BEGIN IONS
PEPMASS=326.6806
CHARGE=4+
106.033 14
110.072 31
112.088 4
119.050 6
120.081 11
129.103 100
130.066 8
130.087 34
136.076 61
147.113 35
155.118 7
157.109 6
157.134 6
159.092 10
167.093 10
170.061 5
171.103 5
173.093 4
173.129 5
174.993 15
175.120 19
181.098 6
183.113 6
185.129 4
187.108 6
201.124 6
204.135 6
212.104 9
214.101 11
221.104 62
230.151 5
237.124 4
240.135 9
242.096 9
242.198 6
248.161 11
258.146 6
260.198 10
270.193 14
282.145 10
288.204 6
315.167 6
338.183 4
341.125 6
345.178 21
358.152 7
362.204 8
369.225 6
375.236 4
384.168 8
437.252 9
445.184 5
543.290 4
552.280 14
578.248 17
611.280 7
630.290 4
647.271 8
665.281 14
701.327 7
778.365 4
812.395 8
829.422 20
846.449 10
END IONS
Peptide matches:
- KAWEKADINTK (prob. 0.90)
Calculated monoisotopic mass: 1302.6932 Da | Error: +0.1 ppm | Intensity explained: 33% | Bonds covered: 4 of 10 | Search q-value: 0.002 | Precursor neutral mass: 1302.693 Da
Peak assignments:
* 129.103 = y1-18
* 130.087 = y1-17
* 147.113 = y1
* 159.092 = imm(W)
* 173.093 = y3-17(2+)
* 183.113 = b2-17
* 230.151 = y2-18
* 248.161 = y2
* 315.167 = internal KAD
* 345.178 = y3-17
* 362.204 = y3
* 812.395 = b7-17
* 829.422 = b7

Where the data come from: Derived from Mus musculus. Proteolysis was carried out with trypsin. Acquisition was done on Q Exactive HF. These are deconvoluted peaks, so an ion of higher charge, the precursor included, can appear at its 1+ m/z.